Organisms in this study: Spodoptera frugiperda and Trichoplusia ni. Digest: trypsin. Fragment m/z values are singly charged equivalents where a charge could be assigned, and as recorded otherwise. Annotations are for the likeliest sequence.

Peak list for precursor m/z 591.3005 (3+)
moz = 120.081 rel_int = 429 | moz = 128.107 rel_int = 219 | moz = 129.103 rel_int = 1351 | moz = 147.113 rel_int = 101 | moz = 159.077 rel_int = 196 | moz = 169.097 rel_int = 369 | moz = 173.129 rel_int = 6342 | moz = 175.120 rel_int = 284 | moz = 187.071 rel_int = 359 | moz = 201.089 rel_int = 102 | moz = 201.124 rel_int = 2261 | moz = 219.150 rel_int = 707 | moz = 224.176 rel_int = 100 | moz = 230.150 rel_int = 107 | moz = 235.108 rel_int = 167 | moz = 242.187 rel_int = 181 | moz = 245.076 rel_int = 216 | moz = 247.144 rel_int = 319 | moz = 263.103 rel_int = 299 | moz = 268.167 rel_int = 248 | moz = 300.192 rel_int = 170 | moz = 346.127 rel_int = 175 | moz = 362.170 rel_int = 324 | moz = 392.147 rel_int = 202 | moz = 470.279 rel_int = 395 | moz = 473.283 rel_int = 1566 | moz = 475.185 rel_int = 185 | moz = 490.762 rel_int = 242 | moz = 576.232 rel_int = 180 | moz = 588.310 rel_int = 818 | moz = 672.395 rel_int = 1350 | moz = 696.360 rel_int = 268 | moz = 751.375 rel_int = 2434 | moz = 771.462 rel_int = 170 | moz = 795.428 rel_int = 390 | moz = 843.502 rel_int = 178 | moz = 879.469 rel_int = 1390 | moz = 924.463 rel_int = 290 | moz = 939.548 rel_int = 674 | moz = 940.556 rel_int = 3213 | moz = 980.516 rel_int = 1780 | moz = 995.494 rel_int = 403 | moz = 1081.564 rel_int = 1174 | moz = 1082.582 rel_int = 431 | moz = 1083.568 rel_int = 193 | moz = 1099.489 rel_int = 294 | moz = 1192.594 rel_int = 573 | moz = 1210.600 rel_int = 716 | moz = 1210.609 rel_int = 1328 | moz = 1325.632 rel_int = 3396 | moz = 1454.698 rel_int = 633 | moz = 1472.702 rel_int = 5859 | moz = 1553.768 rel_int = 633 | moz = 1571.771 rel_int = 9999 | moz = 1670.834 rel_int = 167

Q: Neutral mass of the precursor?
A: Result 1770.880 Da; calc: (m/z − 1.00728) × 3.

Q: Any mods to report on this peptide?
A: No modifications to list.

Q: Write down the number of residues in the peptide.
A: A total of 15 residues.

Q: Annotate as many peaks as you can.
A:
m/z 120.08: Imm-F
m/z 173.13: a2
m/z 175.12: y1
m/z 201.12: b2
m/z 219.15: int(VF-CO)
m/z 230.15: int(TK)
m/z 235.11: int(FD-CO)
m/z 245.08: int(DE)
m/z 247.14: int(VF)
m/z 263.10: int(FD)
m/z 300.19: b3
m/z 346.13: int(DET)
m/z 362.17: int(VFD)
m/z 392.15: int(FDE)
m/z 473.28: y4
m/z 490.76: y8²⁺
m/z 588.31: y5
m/z 751.38: y6
m/z 879.47: y7
m/z 980.52: y8
m/z 1081.56: y9
m/z 1192.59: y10-H2O
m/z 1210.61: y10
m/z 1325.63: y11
m/z 1454.70: y12-H2O
m/z 1472.70: y12
m/z 1553.77: y13-H2O
m/z 1571.77: y13
m/z 1670.83: y14

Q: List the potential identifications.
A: TVVFDETTKYDGLQR
Chance of being right: 99%

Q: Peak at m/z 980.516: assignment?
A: m/z 980.516 is assigned as y8, that is, the last 8 residues (TKYDGLQR), charge 1+.

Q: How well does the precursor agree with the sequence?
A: Calculated m/z 591.3002 implies an error of +0.5 ppm.

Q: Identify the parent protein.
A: Helicase SKI2W isoform X1 (LOC118275615, A0A9R0EVY7, Spodoptera frugiperda), residues 670 to 684; number of other genes with the same peptide: 2.

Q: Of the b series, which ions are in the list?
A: b2 and b3.